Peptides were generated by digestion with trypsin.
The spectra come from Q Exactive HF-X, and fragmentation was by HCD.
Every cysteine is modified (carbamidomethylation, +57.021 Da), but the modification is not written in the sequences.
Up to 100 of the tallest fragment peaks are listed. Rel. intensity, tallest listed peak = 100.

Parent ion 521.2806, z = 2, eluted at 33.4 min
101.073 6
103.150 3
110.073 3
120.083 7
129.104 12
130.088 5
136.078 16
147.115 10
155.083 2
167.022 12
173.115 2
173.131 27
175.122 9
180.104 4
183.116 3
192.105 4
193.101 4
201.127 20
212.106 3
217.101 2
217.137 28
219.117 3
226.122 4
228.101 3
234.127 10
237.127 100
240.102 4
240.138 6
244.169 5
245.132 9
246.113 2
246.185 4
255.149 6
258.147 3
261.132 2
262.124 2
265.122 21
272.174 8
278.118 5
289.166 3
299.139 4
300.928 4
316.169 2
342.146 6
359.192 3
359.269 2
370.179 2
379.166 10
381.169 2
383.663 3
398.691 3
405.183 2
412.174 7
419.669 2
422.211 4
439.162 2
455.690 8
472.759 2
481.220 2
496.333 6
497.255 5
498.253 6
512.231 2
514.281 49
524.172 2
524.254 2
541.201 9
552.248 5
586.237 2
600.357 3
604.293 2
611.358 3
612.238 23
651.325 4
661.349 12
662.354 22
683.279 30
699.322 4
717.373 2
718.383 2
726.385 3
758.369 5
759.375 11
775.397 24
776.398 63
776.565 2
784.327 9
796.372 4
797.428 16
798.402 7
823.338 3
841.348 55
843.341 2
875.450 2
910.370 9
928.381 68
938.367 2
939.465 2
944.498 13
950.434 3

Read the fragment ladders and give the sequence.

In neutral form, the 2+ precursor at m/z 521.2806 has a mass of 1040.547 Da.

y-ion ladder, read starting at the C-terminus, from H2O plus a proton (19.018):
y1 147.115: +128.097 = K
y2 246.185: +99.070 = V
y3 359.269: +113.084 = L/I
y4 496.333: +137.064 = H
y5 611.358: +115.025 = D
y6 726.385: +115.027 = D
y7 797.428: +71.043 = A
y8 944.498: +147.070 = F
Final y -> MH+: 97.06 = P

b ions: N-terminus first, starting mass one proton (1.007):
b2 245.132: +244.125 = perhaps F + P, or L/I + M (order unknown)
b3 316.169: +71.037 = A
b ion 683.279: +367.110 = an unresolved gap
b ion 796.372: +113.093 = L/I
Interval from the last b ion to the full peptide (MH+ less H2O): 227.17 = perhaps K + V (order unknown)

Matched to PFADDHLVK, 1040.529 Da calc. These steps cannot tell L from I.

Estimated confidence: 0.99
Peak labels: 110.073: imm(H), 120.083: imm(F), 129.104: y_1-H2O, 130.088: y_1-NH3, 147.115: y_1, 217.137: a_2, 245.132: b_2, 246.185: y_2, 316.169: b_3, 342.146: b_6^2, 359.269: y_3, 398.691: b_7^2, 472.759: y_8^2, 496.333: y_4, 611.358: y_5, 683.279: b_6, 726.385: y_6, 796.372: b_7, 797.428: y_7, 944.498: y_8